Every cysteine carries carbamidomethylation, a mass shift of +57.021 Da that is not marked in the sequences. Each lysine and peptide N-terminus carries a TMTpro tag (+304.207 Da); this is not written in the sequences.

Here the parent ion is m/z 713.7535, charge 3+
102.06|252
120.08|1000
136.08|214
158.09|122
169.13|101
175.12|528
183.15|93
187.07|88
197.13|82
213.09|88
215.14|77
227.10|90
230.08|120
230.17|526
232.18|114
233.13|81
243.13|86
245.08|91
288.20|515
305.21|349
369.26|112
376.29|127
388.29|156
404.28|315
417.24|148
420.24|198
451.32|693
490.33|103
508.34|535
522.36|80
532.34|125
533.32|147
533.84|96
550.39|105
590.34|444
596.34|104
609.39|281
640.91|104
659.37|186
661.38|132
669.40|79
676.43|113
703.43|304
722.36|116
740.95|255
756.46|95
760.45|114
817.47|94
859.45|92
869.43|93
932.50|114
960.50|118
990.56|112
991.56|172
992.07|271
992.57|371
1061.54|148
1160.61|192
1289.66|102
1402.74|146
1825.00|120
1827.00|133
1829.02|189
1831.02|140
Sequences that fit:
1) KIESLTAEIEELR	99%
PTMs: only the fixed ones; Theoretical neutral mass: 2138.2444 Da; Bonds covered: 11 of 12; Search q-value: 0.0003; Order not shown by the fragments: I9-E10
Identified fragments: 175.12 (y1), 288.20 (y2), 417.24 (y3), 659.37 (y5), 859.45 (y7), 960.50 (y8), 1160.61 (y10), 1289.66 (y11), 1402.74 (y12), 369.26 (b1²⁺), 490.33 (b3²⁺), 533.84 (b4²⁺), 640.91 (b6²⁺), 676.43 (b7²⁺), 740.95 (b8²⁺), 158.09 (y1-NH3), 102.06 (immonium E), 305.21 (whole tag)

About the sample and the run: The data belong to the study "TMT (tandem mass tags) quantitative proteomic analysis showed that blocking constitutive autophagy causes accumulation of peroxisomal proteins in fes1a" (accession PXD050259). The sample material stems from Arabidopsis thaliana. The sample: material: seedlings; medium: MS solid medium. The protein sample was treated with trypsin for digestion. Acquisition details: instrument Q Exactive HF, fragmentation HCD.